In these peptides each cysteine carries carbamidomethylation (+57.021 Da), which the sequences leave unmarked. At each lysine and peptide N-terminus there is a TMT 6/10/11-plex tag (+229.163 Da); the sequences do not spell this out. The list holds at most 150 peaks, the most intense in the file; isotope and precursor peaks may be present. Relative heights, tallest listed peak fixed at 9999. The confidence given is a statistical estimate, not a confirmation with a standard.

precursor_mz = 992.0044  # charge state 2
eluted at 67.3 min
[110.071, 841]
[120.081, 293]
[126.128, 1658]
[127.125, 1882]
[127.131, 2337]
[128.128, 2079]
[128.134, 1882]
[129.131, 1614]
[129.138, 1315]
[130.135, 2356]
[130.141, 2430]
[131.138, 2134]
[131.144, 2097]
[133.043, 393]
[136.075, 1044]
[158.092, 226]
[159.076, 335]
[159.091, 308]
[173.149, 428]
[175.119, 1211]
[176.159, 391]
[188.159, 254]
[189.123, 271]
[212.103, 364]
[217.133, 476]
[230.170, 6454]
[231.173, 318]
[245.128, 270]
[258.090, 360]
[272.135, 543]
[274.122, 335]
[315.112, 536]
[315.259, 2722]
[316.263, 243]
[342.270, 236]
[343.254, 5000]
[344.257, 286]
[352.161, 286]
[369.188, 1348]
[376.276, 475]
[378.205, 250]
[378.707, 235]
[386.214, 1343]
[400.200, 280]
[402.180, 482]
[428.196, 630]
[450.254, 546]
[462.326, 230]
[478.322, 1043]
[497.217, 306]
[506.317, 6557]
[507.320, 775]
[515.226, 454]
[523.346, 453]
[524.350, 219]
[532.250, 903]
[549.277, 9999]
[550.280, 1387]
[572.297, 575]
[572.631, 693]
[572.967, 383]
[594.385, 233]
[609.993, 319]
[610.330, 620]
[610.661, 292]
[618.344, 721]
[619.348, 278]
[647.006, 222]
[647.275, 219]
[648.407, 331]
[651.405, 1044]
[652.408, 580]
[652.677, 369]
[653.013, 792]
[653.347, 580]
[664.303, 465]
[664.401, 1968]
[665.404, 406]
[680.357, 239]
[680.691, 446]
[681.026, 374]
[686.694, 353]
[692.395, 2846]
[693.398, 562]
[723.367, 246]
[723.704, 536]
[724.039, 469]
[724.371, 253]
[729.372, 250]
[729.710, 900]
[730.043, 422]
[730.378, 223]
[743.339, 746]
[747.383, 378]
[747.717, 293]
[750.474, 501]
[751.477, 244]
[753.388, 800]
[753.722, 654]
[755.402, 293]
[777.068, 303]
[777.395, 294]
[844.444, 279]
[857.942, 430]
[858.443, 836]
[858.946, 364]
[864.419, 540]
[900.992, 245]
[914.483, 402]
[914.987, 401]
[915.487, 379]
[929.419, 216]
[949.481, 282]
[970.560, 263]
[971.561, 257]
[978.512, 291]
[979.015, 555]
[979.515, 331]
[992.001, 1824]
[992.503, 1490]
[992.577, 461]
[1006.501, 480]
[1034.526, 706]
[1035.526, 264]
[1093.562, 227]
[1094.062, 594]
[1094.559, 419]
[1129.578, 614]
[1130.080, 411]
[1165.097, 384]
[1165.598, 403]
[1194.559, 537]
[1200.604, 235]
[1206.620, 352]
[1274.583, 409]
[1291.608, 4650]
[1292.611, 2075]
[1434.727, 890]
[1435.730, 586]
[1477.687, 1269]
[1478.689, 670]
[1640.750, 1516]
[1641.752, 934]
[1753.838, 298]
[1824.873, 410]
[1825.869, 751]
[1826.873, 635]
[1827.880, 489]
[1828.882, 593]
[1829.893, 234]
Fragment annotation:
126.128: reporter ion
127.125: reporter ion
127.131: reporter ion
128.128: reporter ion
128.134: reporter ion
129.131: reporter ion
129.138: reporter ion
130.135: reporter ion
130.141: reporter ion
131.138: reporter ion
131.144: reporter ion
133.043: imm C(cam)
136.075: imm Y
158.092: y1-NH3
159.091: imm W
175.119: y1
212.103: int PN
230.170: tag ion
231.173: tag ion isotope
258.090: int PC
272.135: y2-NH3
315.112: int PCG
315.259: a1
316.263: a1 isotope
343.254: b1
344.257: b1 isotope
369.188: y3-NH3
386.214: y3
428.196: int PCGL
478.322: a2
506.317: b2
507.320: b2 isotope
515.226: int PCGLS
532.250: y4-NH3
549.277: y4
550.280: y4 isotope
647.275: y5-NH3
664.303: y5
664.401: a3
665.404: a3 isotope
692.395: b3
693.398: b3 isotope
777.395: y6
864.419: y7
949.481: b5
978.512: a6
979.515: a6 isotope
992.001: parent++
992.503: parent++ isotope
1006.501: b6
1034.526: y9
1035.526: y9 isotope
1194.559: y10
1206.620: b8
1274.583: y11-NH3
1291.608: y11
1292.611: y11 isotope
1434.727: b10
1435.730: b10 isotope
1477.687: y12
1478.689: y12 isotope
1640.750: y13
1641.752: y13 isotope
Interpretation: IYWPCGLSIDYPNR (near certain)
Modified residues: only the fixed ones
Molecular formula: C89[13C]4H136N21[15N]O24S
Theoretical neutral mass: 1981.9923 Da
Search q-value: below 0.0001
From protein: Low-density lipoprotein receptor-related protein 2 (Lrp2, A2ARV4)
Position in protein: 1598-1611
Protein's organism: Mus musculus
Order taken from the database: P12-N13

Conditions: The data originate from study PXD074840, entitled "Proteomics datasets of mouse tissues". The sample was prepared from Mus musculus. Recorded for this sample: strain: C57BL/6N; sex: male and female mixed in TMT set. Proteolytic enzyme: trypsin. Instrument and fragmentation method: Orbitrap Exploris 240, HCD.